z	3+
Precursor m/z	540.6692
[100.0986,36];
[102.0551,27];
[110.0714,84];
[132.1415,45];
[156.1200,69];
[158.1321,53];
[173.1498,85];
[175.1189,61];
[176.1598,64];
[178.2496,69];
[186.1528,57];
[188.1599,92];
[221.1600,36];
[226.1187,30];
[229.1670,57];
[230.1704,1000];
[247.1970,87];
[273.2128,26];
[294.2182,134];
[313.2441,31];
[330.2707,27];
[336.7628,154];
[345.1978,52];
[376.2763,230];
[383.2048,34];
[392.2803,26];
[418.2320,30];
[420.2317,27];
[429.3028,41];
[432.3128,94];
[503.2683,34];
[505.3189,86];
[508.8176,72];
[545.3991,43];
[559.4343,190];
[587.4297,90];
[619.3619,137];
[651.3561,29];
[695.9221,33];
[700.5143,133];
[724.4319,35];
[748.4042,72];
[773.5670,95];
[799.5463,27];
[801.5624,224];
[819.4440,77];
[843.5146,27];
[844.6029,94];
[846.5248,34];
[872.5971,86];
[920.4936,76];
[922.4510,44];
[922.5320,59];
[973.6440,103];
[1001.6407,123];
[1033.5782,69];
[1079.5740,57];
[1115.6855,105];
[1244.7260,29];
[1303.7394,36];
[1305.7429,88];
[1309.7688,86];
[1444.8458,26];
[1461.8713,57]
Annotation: 230.1704 is tag ion; 376.2763 is y1; 801.5624 is b3; 559.4343 is a1; 619.3619 is y3; 294.2182 is b1^2+; 700.5143 is b2; 1001.6407 is b5; 1115.6855 is b6; 973.6440 is a5; 773.5670 is a3; 844.6029 is a4; 587.4297 is b1; 505.3189 is y2; 872.5971 is b4; 819.4440 is y5; 920.4936 is y6; 748.4042 is y4; 1033.5782 is y7; 345.1978 is y7^3+; 1244.7260 is b7; 102.0551 is immonium E; 392.2803 is b3-H2O^2+
Peptide call: [TMT6plex]-K[TMT6plex]LTAENEK[TMT6plex]
Match probability: 99%
Alternatives: -
PTMs: a TMT 6/10/11-plex tag on the N-terminus, a TMT 6/10/11-plex tag on K1 and a TMT 6/10/11-plex tag on K8
Bond coverage: 7 of 7
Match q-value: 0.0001
From protein: Serine/threonine-protein kinase MRCK beta (CDC42BPB, Q9Y5S2)
Protein positions: 775-782
Precursor neutral mass: 1618.986 Da
Order not fixed by the main ion series: none

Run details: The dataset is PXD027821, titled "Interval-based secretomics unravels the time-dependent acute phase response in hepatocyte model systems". Material from Homo sapiens was analysed. The study measures time-resolved protein secretion of the hepatocyte cell lines HepG2 and HepaRG after acute-phase stimulation with IL1b or IL6, using short serum-free collection windows over several days. It also tests ADAM and matrix metalloprotease inhibitors, such as TAPI-0, for their effect on cell surface shedding. Samples were multiplexed with TMT labels. Experimental condition: material: secretome (cell culture supernatant). The protein sample was treated with trypsin for digestion. Mass spectrometer: Q Exactive.